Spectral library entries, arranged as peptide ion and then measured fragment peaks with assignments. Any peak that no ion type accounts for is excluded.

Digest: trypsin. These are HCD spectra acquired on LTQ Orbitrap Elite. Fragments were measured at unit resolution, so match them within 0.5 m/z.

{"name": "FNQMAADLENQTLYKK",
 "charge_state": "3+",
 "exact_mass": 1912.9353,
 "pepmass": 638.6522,
 "x": [245.09, 258.14, 262.16, 373.15, 390.30, 438.27, 446.27, 626.49, 652.59, 661.60, 697.63, 763.06, 780.44, 827.20, 884.22, 894.63, 1322.78],
 "rel": [159, 118, 249, 130, 118, 96, 123, 141, 199, 999, 531, 457, 96, 213, 177, 140, 127],
 "ann": ["b2-NH3", "y2-NH3", "b2", "b3-NH3", "b3", "y3", "b8^2", "y10^2", "y5", "y11^2", "y12^2", "y13^2", "y6", "y14^2", "y15^2", "y7", "y11"]}
ID confidence: very strong

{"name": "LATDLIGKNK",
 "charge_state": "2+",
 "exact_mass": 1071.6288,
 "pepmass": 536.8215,
 "x": [129.06, 147.03, 157.16, 185.13, 244.05, 261.09, 286.17, 373.21, 383.22, 401.16, 429.31, 444.95, 446.27, 447.22, 471.47, 480.38, 486.25, 496.19, 514.31, 527.74, 559.43, 560.33, 672.49, 673.55, 787.44, 788.47, 870.52, 888.58, 889.55, 959.58, 960.52],
 "rel": [123, 151, 583, 749, 135, 175, 125, 75, 76, 249, 77, 999, 612, 121, 297, 546, 91, 65, 125, 401, 497, 69, 250, 73, 288, 82, 75, 822, 330, 192, 70],
 "ann": ["y1-H2O", "y1", "a2", "b2", "y2-NH3", "y2", "b3", "a4", "b4-H2O", "b4", "y4-NH3", "y8^2", "y4", "y4 iso1", "y9-H2O^2", "y9^2", "a5", "b5-H2O", "b5", "precursor-H2O^2", "y5", "y5 iso1", "y6", "y6 iso1", "y7", "y7 iso1", "y8-H2O", "y8", "y8 iso1", "y9", "y9 iso1"]}
ID confidence: very strong

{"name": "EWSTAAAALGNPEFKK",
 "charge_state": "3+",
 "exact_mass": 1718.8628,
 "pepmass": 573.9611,
 "x": [147.07, 288.13, 382.01, 502.28, 537.91, 551.39, 609.16, 648.40, 659.55, 702.87, 762.41, 819.59, 820.73, 932.62, 1003.65, 1004.72, 1074.73],
 "rel": [683, 307, 244, 471, 758, 247, 844, 848, 439, 999, 234, 924, 355, 617, 568, 270, 326],
 "ann": ["y1", "a2 or b5^2", "y6^2", "y9^2", "y10^2", "y4", "y12^2", "y5", "y13^2", "y14^2", "y6", "y7", "y7 iso1", "y8", "y9", "y9 iso1", "y10"]}
ID confidence: very strong

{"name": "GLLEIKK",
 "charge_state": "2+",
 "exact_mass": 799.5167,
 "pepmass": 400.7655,
 "x": [129.13, 143.09, 147.11, 171.07, 257.19, 275.20, 284.21, 315.84, 371.25, 385.22, 388.32, 389.34, 413.28, 499.39, 517.37, 518.36, 630.44, 631.39],
 "rel": [511, 999, 173, 235, 58, 220, 65, 231, 56, 47, 210, 36, 38, 114, 305, 62, 548, 187],
 "ann": ["y1-H2O", "a2", "y1", "b2", "y2-H2O", "y2", "b3", "y5^2", "y3-NH3", "a4", "y3", "y3 iso1", "b4", "y4-H2O", "y4", "y4 iso1", "y5", "y5 iso1"]}
ID confidence: strong

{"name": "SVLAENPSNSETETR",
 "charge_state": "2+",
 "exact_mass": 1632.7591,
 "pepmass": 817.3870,
 "x": [157.12, 159.02, 175.08, 187.03, 276.12, 282.20, 300.18, 343.20, 353.19, 371.32, 405.36, 500.23, 506.25, 510.83, 567.98, 635.30, 722.27, 724.33, 836.35, 837.42, 923.50, 924.37, 1003.55, 1020.50, 1021.47, 1117.51, 1134.62, 1135.63, 1245.64, 1246.56, 1263.61, 1264.62, 1334.69, 1335.68, 1447.72],
 "rel": [45, 179, 46, 280, 103, 50, 370, 81, 56, 80, 37, 81, 143, 191, 103, 63, 90, 79, 69, 42, 115, 37, 38, 999, 573, 40, 406, 180, 40, 46, 245, 177, 116, 113, 40],
 "ann": ["y1-H2O", "a2", "y1", "b2", "y2", "b3-H2O", "b3", "a4", "b4-H2O", "b4", "y3", "b5", "y4", "y9^2", "y10^2", "y5", "y6", "y13^2", "y7", "y7 iso1", "y8", "y8 iso1", "y9-NH3", "y9", "y9 iso1", "y10-NH3", "y10", "y10 iso1", "y11-H2O", "y11-NH3", "y11", "y11 iso1", "y12", "y12 iso1", "y13"]}
ID confidence: very strong